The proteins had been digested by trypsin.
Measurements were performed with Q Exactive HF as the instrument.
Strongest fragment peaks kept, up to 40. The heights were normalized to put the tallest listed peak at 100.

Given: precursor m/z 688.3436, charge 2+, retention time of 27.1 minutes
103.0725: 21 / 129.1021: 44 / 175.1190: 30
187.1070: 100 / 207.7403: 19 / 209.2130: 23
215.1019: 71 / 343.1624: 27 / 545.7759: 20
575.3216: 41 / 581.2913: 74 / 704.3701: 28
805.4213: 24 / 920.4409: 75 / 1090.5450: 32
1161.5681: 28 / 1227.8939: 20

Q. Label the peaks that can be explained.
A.
y(1) 175.1190
a(2) 187.1070
b(2) 215.1019
b(4) 343.1624
y(10)^2+ 545.7759
y(5) 575.3216
y(11)^2+ 581.2913
y(6) 704.3701
y(7) 805.4213
y(8) 920.4409
y(10) 1090.5450
y(11) 1161.5681

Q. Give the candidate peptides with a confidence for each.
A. {"DVAGLDTEGSKQR": "99%"}

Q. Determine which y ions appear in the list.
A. y1, y5, y6, y7, y8, y10 and y11.

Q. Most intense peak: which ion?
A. m/z 187.1070 represents a(2), namely the first 2 residues (DV), charge 1+, minus CO.

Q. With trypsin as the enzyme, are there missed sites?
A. 1, on the C-terminal side of K11.

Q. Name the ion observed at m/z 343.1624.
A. At m/z 343.1624 the ion is b(4), which denotes the first 4 residues (DVAG), charge 1+.